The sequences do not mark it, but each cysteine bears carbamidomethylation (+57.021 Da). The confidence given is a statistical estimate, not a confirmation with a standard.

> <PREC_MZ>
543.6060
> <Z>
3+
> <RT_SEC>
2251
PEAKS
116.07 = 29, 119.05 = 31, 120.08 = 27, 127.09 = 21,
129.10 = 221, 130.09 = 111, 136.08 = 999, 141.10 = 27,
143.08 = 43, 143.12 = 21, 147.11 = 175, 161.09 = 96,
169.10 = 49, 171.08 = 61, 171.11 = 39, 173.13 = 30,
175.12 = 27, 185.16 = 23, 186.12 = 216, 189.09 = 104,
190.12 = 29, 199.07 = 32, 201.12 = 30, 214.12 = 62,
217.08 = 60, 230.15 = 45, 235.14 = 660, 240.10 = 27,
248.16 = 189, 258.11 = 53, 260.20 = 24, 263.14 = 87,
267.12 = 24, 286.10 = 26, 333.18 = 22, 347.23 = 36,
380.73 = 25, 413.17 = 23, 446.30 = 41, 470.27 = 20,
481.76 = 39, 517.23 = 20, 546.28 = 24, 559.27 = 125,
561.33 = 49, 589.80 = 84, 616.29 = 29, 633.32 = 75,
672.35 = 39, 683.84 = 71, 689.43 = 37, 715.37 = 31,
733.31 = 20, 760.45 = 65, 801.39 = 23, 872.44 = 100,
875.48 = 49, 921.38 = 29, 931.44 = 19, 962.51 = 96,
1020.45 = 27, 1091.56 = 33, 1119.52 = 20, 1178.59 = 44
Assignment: YVTSSESDAKDVVTK 0.99
Mods: none | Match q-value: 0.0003 | Neutral mass: 1627.796 Da
Assigned peaks:
ion	m/z
y2-NH3++	116.07
y1-H2O	129.10
y1-NH3	130.09
immonium Y	136.08
y1	147.11
internal-TS-CO	161.09
internal-TS-H2O	171.08
internal-VT-CO	173.13
internal-TS	189.09
internal-SE-H2O	199.07
internal-VT	201.12
internal-SE	217.08
y2-H2O	230.15
a2	235.14
y2	248.16
b2	263.14
y3	347.23
y7++	380.73
y4	446.30
y9++	481.76
y10++	546.28
y5	561.33
y11++	589.80
y12++	633.32
y13++	683.84
y7	760.45
y8	875.48
y9	962.51
y10	1091.56
y11	1178.59

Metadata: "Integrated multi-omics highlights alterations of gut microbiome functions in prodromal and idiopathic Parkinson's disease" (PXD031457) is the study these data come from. Experimental condition: organism: human gut metagenome; material: feces. Digestion protease: trypsin. Data were collected on Q Exactive HF.